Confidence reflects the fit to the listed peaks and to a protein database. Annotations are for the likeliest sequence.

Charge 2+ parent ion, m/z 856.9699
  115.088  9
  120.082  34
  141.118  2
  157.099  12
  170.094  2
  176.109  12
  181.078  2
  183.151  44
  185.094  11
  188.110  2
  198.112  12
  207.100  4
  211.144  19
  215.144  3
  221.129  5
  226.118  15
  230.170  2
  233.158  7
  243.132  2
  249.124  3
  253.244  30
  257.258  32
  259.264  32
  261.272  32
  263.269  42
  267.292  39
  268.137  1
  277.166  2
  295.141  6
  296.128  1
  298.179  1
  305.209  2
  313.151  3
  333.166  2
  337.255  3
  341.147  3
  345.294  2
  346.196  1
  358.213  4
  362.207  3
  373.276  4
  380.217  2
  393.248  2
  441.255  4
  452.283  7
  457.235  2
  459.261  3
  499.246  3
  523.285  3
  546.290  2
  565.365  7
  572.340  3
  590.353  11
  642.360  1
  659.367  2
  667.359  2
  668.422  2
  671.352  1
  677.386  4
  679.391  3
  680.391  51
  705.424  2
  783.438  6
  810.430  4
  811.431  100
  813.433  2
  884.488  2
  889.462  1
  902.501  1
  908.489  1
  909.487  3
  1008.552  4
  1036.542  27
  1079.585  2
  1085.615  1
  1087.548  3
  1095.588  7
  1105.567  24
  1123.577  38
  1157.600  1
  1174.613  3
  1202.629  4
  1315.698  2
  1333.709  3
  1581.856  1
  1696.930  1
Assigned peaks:
380.22  y3
590.35  y5
677.39  y6
902.50  y8
452.28  b1
565.37  b2
680.39  b3
811.43  b4
908.49  b5
1036.54  b6
1123.58  b7
1333.71  b9
362.21  y3-H2O
572.34  y5-H2O
659.37  y6-H2O
884.49  y8-H2O
1105.57  b7-H2O
1202.63  b8-H2O
1315.70  b9-H2O
783.44  a4
1008.55  a6
211.14  int(PL)
221.13  int(FT-CO)
226.12  int(PQ)
249.12  int(FT)
295.14  int(PQS-H2O)
313.15  int(PQS)
358.21  int(PLF)
459.26  int(PLFT)
523.29  int(PQSPL)
120.08  immonium F
Proposed peptides:
1. (tmtpro)-FLDMPQSPLFTL (confidence 99%)
Modified residues: a TMTpro tag on the N-terminus
Elemental formula: C75[13C]7H126N14[15N]2O21S
Calculated mass: 1711.9180 Da
Share of listed intensity explained: 49%
Cleavages seen: 8 of 11
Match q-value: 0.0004
Neutral mass: 1711.925 Da
Peptide ends: one end was not made by the enzyme
Order taken from the database: P8-L9, F10-L12

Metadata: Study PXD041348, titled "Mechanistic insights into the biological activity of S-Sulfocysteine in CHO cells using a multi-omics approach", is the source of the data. Species: Cricetulus griseus. Peptides were produced with trypsin as the protease. Spectrometer: timsTOF Pro.